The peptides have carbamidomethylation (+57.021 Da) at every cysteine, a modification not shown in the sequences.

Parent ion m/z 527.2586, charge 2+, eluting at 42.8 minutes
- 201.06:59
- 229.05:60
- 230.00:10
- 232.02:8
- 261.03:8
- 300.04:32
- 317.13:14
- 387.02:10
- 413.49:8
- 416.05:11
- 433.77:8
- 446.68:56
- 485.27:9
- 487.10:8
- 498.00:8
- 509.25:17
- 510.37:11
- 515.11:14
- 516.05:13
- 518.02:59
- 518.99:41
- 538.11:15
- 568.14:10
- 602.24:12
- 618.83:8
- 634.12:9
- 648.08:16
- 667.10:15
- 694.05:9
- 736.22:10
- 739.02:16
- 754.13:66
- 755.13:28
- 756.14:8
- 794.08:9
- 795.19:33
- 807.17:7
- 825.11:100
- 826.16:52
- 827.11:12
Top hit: DLASEYDIK (prob. 0.99)
Matched intensity: 60%
Bonds covered: 5 of 8
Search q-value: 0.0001
Order not shown by the fragments: D1-L2, Y6-D7, I8-K9
Peak assignments:
- 201.06:59 (a2)
- 229.05:60 (b2)
- 230.00:10 (unknown)
- 232.02:8 (unknown)
- 261.03:8 (unknown)
- 300.04:32 (b3)
- 317.13:14 (unknown)
- 387.02:10 (b4)
- 413.49:8 (y7^2)
- 416.05:11 (unknown)
- 433.77:8 (unknown)
- 446.68:56 (unknown)
- 485.27:9 (unknown)
- 487.10:8 (unknown)
- 498.00:8 (b5-18)
- 509.25:17 (unknown)
- 510.37:11 (unknown)
- 515.11:14 (unknown)
- 516.05:13 (unknown)
- 518.02:59 (precursor-18^2)
- 518.99:41 (unknown)
- 538.11:15 (y4)
- 568.14:10 (unknown)
- 602.24:12 (unknown)
- 618.83:8 (unknown)
- 634.12:9 (unknown)
- 648.08:16 (unknown)
- 667.10:15 (y5)
- 694.05:9 (unknown)
- 736.22:10 (y6-18)
- 739.02:16 (unknown)
- 754.13:66 (y6)
- 755.13:28 (y6 isotope)
- 756.14:8 (unknown)
- 794.08:9 (b7)
- 795.19:33 (unknown)
- 807.17:7 (y7-18)
- 825.11:100 (y7)
- 826.16:52 (y7 isotope)
- 827.11:12 (unknown)

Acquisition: The sample was digested using trypsin. Acquired with CID fragmentation. Fragments were measured at unit resolution, so match them within 0.5 m/z.